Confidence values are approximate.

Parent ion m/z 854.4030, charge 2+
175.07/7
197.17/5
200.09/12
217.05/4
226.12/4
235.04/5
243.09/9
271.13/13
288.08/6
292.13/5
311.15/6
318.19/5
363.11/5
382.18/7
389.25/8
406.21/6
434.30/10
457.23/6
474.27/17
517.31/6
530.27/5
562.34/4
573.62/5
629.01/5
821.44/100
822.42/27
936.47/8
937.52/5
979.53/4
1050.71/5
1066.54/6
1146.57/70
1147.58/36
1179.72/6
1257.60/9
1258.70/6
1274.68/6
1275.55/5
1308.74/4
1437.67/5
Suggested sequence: AGAAYQPLDPSYPSDR
Confidence in the match: high, 99%
PTMs: none; Calculated mass: 1706.7900 Da; Intensity explained: 78%; Backbone bonds with an ion: 8 of 15; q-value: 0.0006; Observed mass: 1706.791 Da
Assigned peaks:
175.07 y1
200.09 b3
243.09 a4
271.13 b4
406.21 a5
434.30 b5
457.23 y4-NH3
474.27 y4
562.34 b6
629.01 y11-H2O++
821.44 y7
822.42 y7 isotope
936.47 y8
937.52 y8 isotope
1146.57 y10
1147.58 y10 isotope
1257.60 y11-NH3
1258.70 y11-NH3 isotope
1274.68 y11
1275.55 y11 isotope
1437.67 y12

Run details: Sample conditions: organism: enrichment culture (Acetobacterium wieringae and Comamonas sp.); material: cells; medium: H2/bicarbonate minimal medium; treatment: no isoprene; time: 10 days. Proteins were proteolysed with trypsin. Fragmentation: HCD; instrument: Orbitrap Fusion Lumos. Low-resolution MS/MS; allow 0.5 m/z on fragment masses.